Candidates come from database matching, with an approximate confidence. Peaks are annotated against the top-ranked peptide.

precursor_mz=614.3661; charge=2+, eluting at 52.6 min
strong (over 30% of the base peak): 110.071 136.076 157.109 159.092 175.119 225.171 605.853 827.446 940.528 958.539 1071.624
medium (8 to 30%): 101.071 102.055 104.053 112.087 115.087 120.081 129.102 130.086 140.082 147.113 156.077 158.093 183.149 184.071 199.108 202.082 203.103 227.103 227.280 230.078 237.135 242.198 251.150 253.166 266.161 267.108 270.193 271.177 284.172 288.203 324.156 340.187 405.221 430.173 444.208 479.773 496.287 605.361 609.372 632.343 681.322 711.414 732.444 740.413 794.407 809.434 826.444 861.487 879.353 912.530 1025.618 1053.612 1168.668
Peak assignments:
y1	175.119
y2	288.203
y6	732.444
y7	861.487
y8	958.539
y8^2+	479.773
y9	1071.624
b2	270.193
b4	496.287
b5	609.372
b6	740.413
b7	827.446
b8	940.528
b9	1053.612
y1-H2O	157.109
y1-NH3	158.093
y2-NH3	271.177
b2-NH3	253.166
b7-H2O	809.434
b7-H2O^2+	405.221
a2	242.198
a8	912.530
a9	1025.618
prec-H2O^2+	605.361
prec-NH3^2+	605.853
internal PE-CO	199.108
internal PE	227.103
internal LPE	340.187
immonium E	102.055
immonium M	104.053
immonium R-NH3	112.087
Shortlist:
1) RLPELMSLLR	high, 99%
PTMs: none; Chemical formula: C54H98N16O14S; Calculated mass: 1226.7169 Da; Observed mass: 1226.718 Da

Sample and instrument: Proteins were subjected to digestion with trypsin. Note that fragmentation was by HCD.